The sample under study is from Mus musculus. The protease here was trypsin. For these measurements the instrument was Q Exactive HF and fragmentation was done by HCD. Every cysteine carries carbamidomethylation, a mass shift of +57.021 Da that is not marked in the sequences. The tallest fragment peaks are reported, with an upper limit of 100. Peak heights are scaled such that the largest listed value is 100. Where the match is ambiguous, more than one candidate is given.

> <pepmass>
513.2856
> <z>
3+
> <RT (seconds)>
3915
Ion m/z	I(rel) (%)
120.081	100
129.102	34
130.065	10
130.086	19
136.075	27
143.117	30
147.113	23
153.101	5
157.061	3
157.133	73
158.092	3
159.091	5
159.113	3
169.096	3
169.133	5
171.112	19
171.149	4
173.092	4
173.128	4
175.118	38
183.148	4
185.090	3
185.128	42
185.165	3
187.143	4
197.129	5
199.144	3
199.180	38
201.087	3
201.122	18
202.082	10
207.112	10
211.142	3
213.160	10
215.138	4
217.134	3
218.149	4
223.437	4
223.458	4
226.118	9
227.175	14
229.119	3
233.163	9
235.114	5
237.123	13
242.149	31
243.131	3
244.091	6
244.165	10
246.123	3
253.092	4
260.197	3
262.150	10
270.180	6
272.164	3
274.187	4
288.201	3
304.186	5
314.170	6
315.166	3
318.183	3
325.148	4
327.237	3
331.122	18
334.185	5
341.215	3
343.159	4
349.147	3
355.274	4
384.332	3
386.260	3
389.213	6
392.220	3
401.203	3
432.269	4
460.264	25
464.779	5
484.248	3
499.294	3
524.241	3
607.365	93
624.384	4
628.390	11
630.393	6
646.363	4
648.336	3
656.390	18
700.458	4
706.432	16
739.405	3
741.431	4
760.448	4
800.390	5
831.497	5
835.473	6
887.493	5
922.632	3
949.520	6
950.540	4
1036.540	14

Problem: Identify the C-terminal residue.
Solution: R = arginine.

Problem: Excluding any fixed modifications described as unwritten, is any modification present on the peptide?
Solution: Nope.

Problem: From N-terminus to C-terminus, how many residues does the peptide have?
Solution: 14 residues long.

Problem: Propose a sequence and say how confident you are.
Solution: ALGLFSNEVPHVVR
Confidence: 99%

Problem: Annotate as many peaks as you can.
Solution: {"120.081": "imm F", "143.117": "internal LG-28", "157.133": "a2", "158.092": "y1-17", "169.133": "internal VP-28", "171.112": "internal LG", "171.149": "internal VV-28", "175.118": "y1", "185.128": "b2", "197.129": "internal VP", "199.144": "internal VV", "201.122": "internal EV-28", "202.082": "internal SN", "229.119": "internal EV", "242.149": "b3", "244.091": "internal NE", "274.187": "y2", "304.186": "y5^2", "325.148": "internal NEV-18", "331.122": "internal SNE", "334.185": "internal VPH", "343.159": "internal NEV", "349.147": "internal FSN", "607.365": "y5", "706.432": "y6", "835.473": "y7", "949.520": "y8", "1036.540": "y9"}

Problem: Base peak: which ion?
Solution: At m/z 120.081: imm F, corresponding to the immonium ion of phenylalanine.

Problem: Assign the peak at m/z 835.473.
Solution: The peak at m/z 835.473 belongs to y7, i.e. the last 7 residues (EVPHVVR), charge 1+.

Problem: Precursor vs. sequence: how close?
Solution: The calculated m/z is 513.2877, so the error is -4.1 ppm.

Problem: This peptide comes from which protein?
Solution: WD repeat domain 36 (Wdr36, Q3TAQ9), residues 22 to 35.